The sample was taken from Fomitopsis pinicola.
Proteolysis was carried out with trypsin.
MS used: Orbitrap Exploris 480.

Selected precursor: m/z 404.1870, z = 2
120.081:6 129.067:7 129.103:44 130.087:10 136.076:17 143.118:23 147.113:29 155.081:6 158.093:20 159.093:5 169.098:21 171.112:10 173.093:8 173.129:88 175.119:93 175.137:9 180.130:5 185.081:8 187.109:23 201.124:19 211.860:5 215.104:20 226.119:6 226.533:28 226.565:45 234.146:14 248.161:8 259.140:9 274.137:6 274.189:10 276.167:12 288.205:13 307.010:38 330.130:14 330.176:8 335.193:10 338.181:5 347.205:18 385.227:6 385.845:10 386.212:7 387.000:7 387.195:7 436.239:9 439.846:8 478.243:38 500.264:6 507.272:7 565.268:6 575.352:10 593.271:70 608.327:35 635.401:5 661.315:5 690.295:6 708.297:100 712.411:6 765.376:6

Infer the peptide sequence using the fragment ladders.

Precursor at m/z 404.1870 and 2+, hence neutral mass 806.359 Da.

y ladder, starting at 19.018 for water plus a proton, read from the C-terminus:
y1 175.119: +156.101 = R
y2 276.167: +101.048 = T
y3 347.205: +71.038 = A
y4 478.243: +131.038 = M
y5 593.271: +115.028 = D
y6 708.297: +115.026 = D
MH+ exceeds the last y ion by 99.07, corresponding to V

Here is the b series, read from the N-terminus and starting from a proton (1.007):
b2 215.104: +214.097 = maybe D + V; order not shown
b3 330.130: +115.026 = D

Peptide matched to the spectrum: VDDMATR, computed mass 806.359 Da.

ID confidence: near certain, 99%
Fragment assignments: y1 at 175.119 | y2 at 276.167 | y3 at 347.205 | y4 at 478.243 | y5 at 593.271 | y6 at 708.297 | b2 at 215.104 | b3 at 330.130 | y1-NH3 at 158.093 | y2-NH3 at 259.140 | y3-NH3 at 330.176 | y6-H2O at 690.295 | a2 at 187.109